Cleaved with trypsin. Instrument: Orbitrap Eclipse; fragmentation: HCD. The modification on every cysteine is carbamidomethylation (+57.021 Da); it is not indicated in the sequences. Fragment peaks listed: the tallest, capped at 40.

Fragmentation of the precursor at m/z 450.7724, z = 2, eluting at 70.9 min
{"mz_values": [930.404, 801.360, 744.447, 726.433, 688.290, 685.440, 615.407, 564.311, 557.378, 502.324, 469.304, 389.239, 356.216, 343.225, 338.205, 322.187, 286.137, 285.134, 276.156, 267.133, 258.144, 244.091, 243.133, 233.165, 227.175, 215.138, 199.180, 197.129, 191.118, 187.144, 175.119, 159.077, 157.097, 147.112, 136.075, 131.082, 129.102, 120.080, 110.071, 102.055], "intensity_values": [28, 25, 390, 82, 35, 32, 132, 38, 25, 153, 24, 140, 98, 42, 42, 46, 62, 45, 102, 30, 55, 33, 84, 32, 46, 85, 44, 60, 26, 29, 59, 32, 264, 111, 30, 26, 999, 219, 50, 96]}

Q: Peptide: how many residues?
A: A total of 8 residues.

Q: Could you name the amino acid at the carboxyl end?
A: Lysine, symbol K.

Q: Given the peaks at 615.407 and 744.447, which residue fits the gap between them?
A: Measured gap 129.040 versus residue mass 129.043: a match to glutamate (E).

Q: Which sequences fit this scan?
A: GVEILLEK
Certainty: confident

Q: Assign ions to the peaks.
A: {"147.112": "y1+", "276.156": "y2+", "389.239": "y3+", "502.324": "y4+", "615.407": "y5+", "744.447": "y6+", "157.097": "b2+", "286.137": "b3+", "726.433": "y6-H2O+", "129.102": "a2+", "258.144": "a3+", "199.180": "int. IL-CO", "215.138": "int. EI-CO", "227.175": "int. IL", "243.133": "int. EI", "338.205": "int. EIL-H2O", "356.216": "int. EIL", "469.304": "int. EILL", "102.055": "immonium E"}